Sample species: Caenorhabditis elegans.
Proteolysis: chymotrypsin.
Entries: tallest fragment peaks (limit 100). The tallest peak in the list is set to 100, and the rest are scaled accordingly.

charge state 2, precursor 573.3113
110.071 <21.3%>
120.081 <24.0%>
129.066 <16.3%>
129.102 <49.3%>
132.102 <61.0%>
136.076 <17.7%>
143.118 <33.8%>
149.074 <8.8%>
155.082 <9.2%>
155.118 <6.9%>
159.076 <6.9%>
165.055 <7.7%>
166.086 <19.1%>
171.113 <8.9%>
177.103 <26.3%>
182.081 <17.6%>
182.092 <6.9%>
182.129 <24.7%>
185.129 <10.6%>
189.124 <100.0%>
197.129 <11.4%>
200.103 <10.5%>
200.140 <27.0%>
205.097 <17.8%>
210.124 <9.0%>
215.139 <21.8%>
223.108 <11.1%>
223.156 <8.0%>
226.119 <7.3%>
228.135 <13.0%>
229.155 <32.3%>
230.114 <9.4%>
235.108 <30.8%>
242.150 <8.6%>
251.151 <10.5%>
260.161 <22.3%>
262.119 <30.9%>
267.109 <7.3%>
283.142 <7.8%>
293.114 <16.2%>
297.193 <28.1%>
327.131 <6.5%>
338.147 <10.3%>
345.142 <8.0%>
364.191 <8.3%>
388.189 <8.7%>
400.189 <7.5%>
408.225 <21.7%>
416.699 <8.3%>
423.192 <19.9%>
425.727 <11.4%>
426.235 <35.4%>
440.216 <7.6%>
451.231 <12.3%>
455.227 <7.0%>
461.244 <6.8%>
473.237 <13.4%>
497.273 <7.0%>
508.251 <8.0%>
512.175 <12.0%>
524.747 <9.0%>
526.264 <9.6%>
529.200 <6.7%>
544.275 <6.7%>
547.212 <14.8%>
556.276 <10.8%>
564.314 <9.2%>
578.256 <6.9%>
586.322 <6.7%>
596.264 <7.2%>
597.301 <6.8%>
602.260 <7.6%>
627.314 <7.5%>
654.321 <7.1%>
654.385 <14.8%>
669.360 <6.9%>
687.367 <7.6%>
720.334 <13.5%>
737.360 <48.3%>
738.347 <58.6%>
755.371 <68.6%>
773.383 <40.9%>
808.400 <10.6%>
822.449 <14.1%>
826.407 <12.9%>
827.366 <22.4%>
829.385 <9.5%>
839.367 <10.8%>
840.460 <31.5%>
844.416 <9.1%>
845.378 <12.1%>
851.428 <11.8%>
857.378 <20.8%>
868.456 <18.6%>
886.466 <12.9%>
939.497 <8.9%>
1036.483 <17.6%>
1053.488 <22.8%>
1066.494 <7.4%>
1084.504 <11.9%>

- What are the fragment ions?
  132.102,y1
171.113,y2-H2O
182.092,b2-H2O
189.124,y2
200.103,b2
230.114,internal AGT
242.150,y3-H2O
260.161,y3
283.142,b3-H2O
345.142,internal DAGT
526.264,b5-H2O
544.275,b5
597.301,b6-H2O
654.321,b7-H2O
755.371,b8-H2O
773.383,b8
868.456,b9-H2O
886.466,b9
939.497,b10-H2O

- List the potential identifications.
  #1 QATKDAGTIAGL, 99%

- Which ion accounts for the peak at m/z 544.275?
  What appears at m/z 544.275 is b5, namely the first 5 residues (QATKD), charge 1+.

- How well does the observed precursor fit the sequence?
  The error is -0.7 ppm relative to the theoretical m/z of 573.3117.

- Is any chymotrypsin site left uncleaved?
  It has none.

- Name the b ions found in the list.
  b2, b5, b8 and b9.